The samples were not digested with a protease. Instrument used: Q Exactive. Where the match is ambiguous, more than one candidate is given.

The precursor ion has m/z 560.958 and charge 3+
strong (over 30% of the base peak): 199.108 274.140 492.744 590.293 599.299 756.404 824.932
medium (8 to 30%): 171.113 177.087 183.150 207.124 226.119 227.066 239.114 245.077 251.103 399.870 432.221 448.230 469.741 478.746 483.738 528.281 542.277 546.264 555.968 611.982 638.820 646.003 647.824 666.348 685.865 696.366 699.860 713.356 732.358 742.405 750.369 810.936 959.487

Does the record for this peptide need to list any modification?
No, nothing to report.

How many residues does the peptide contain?
Residue count: 15.

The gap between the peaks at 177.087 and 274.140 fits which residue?
Between the peaks lies a gap of 97.053, matching proline (P), for which the residue mass is 97.053.

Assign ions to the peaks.
int PT-CO (171.113), y2 (177.087), int PT (199.108), b2 (239.114), y3 (274.140), int NPHV (448.230), b8-H2O++ (483.738), b8++ (492.744), b9++ (542.277), b10-H2O++ (590.293), b10++ (599.299), b11-H2O++ (638.820), b11++ (647.824), b6-H2O (732.358), b6 (750.369)

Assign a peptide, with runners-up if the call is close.
HTLFHNPHVNPLPTG
Reliability: 99%